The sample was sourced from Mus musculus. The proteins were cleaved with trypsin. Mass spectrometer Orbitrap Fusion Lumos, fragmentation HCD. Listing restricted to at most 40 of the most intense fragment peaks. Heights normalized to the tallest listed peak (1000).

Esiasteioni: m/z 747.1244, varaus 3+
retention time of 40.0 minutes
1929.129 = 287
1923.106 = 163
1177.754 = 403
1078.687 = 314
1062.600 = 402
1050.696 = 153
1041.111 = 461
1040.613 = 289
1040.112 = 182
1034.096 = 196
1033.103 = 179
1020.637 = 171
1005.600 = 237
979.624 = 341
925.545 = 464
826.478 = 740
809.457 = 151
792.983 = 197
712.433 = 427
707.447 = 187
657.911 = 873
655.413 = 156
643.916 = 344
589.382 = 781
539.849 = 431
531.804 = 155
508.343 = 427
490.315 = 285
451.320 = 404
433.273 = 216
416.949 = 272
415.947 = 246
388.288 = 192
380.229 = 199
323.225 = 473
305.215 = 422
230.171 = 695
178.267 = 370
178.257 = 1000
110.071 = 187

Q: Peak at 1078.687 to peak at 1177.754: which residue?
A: Peak-to-peak difference 99.067; matches valine (V), residue mass 99.068.

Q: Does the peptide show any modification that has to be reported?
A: Yes, as follows: a TMTpro tag on the N-terminus, a TMTpro tag on K3 and a TMTpro tag on K12.

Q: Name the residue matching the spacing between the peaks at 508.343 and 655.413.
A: The two peaks differ by 147.070; this matches phenylalanine (F), residue mass 147.068.

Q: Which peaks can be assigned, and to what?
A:
y1 451.320
y2 508.343
y3 655.413
y4 712.433
y5 826.478
y6 925.545
y7 1062.600
y7^2+ 531.804
b1 433.273
b3 979.624
b3^2+ 490.315
b4 1078.687
b4^2+ 539.849
b5 1177.754
b5^2+ 589.382
b6^2+ 657.911
b7^2+ 707.447
b9^2+ 792.983
y5-NH3 809.457
a4 1050.696
H immonium 110.071
intact tag 305.215

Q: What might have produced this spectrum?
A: (tmtpro)-QNK(tmtpro)VVHVNGFGK(tmtpro) (prob. 99%)

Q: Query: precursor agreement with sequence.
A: The m/z calculates to 747.1212, so the error is +4.2 ppm.

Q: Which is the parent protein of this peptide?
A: Dihydrolipoyl dehydrogenase, mitochondrial (Dld, O08749), residues 144 to 155.

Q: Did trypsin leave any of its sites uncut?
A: Cleavage was missed after K3, for a total of 1.